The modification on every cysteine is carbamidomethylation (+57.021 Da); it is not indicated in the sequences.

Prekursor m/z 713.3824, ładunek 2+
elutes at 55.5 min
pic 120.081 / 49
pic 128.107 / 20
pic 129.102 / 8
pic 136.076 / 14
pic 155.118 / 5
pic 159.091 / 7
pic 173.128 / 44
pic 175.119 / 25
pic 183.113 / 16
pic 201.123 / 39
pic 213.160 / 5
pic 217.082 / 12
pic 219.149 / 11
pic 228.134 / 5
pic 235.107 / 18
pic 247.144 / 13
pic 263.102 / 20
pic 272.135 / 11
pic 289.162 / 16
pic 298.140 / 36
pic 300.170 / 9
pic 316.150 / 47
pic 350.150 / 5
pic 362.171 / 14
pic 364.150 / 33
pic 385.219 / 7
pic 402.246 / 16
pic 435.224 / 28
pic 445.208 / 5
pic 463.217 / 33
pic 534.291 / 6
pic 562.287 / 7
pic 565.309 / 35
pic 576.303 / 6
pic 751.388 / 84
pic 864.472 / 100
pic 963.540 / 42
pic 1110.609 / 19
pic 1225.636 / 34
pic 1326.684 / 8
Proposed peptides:
1) VTDFVIWYLNR, 99%
Elemental formula: C69H100N16O17; Calculated mass: 1424.7452 Da; Share of listed intensity explained: 96%; Cleavages seen: 10 of 10; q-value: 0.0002
Marked peaks: y1 175.12, y2 289.16, y3 402.25, y4 565.31, y5 751.39, y6 864.47, y7 963.54, y8 1110.61, y9 1225.64, y10 1326.68, b2 201.12, b3 316.15, b4 463.22, b5 562.29, y2-NH3 272.14, y3-NH3 385.22, b2-H2O 183.11, b3-H2O 298.14, b4-H2O 445.21, a2 173.13, a4 435.22, a5 534.29, VI internal 213.16, TD internal 217.08, FV-CO internal 219.15, LN internal 228.13, DF-CO internal 235.11, FV internal 247.14, DF internal 263.10, IW internal 300.17, WY internal 350.15, DFV internal 362.17, TDF internal 364.15, imm F 120.08, imm Y 136.08, imm W 159.09

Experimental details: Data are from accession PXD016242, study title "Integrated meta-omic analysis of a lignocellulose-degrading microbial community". Sample conditions: organism: SEM1b microbial consortium (Ruminiclostridium thermocellum, Coprothermobacter proteolyticus, Methanothermobacter thermautotrophicus and others); material: cells from culture; medium: spruce cellulose medium; time: 23 h. The proteins were cleaved with trypsin. MS/MS on Q Exactive, fragmentation by HCD.